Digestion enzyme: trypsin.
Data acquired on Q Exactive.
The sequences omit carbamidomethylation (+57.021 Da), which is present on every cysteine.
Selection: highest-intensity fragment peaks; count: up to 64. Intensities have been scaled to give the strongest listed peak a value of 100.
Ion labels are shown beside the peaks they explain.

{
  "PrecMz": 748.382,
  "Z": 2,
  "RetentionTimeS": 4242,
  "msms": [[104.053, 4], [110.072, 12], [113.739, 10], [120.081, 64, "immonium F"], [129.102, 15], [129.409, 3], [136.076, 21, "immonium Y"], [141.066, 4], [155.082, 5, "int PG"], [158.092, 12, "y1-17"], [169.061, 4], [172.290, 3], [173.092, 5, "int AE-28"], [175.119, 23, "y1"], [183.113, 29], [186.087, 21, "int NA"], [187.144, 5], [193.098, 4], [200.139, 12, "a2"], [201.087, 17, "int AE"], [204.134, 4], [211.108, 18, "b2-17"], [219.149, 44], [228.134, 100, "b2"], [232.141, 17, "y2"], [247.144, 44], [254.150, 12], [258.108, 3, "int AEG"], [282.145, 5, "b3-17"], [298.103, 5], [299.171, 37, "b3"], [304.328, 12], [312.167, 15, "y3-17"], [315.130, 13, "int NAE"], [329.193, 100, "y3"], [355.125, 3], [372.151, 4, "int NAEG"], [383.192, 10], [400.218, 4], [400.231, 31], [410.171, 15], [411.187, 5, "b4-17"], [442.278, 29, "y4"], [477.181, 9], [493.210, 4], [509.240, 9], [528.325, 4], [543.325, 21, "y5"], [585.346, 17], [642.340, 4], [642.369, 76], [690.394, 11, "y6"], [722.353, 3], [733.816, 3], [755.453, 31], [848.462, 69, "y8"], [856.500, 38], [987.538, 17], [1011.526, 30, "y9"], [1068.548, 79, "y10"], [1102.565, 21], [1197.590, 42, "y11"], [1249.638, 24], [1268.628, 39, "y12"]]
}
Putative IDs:
* LNAEGYTGFTLPGR (confidence 99%)
Modified residues: none; Chemical formula: C67H102N18O21; Calculated monoisotopic mass: 1494.7467 Da; Intensity explained: 60%; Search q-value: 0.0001; Order not fixed by the main ion series: L1-N2, T7-G8